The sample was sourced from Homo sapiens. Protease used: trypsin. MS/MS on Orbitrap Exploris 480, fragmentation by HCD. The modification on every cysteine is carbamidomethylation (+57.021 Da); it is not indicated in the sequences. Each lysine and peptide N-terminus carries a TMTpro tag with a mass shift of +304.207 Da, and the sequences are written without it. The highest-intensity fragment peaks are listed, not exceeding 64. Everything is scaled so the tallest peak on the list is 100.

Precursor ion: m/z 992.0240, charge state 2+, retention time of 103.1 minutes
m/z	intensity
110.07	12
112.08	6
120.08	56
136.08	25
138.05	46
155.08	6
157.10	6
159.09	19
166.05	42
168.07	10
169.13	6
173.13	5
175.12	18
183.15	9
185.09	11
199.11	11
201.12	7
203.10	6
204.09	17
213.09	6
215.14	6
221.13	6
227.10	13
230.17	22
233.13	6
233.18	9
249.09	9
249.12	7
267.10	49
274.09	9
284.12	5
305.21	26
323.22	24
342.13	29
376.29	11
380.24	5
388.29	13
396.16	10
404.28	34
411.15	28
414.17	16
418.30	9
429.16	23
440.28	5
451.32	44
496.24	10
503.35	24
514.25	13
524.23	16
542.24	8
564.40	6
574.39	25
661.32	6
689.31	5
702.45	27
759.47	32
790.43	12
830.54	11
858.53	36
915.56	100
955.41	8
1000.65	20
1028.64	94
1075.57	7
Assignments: y1 = 166.05 | y2 = 267.10 | y3 = 414.17 | y8 = 955.41 | b1 = 404.28 | b2 = 503.35 | b3 = 574.39 | b4 = 702.45 | b5 = 759.47 | b6 = 858.53 | b7 = 915.56 | b8 = 1028.64 | y2-CH4SO = 203.10 | y2-H2O = 249.09 | y3-H2O = 396.16 | a1 = 376.29 | a6 = 830.54 | a8 = 1000.65 | int(GV) = 157.10 | int(SI-CO) = 173.13 | int(PE-CO) = 199.11 | int(SI) = 201.12 | int(FT-CO) = 221.13 | int(PE) = 227.10 | int(FT) = 249.12 | int(PED) = 342.13 | int(PEDS) = 429.16 | int(PEDSI) = 542.24 | int(PEDSIF) = 689.31 | immonium F = 120.08 | tag ion = 305.21
Candidate peptides:
1. VVAQGVGIPEDSIFTM(+15.99) (confidence 99%)
Mods: oxidation on M16 | Elemental formula: C82[13C]7H144N18[15N]2O28S | Calculated monoisotopic mass: 1982.0355 Da | Mass error: -1.0 ppm | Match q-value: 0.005 | Protein: Protein AMBP (AMBP, P02760) | Protein positions: 167-182 | Neutral mass: 1982.033 Da | Specificity: one end was not made by the enzyme | Order not shown by the fragments: P9-I13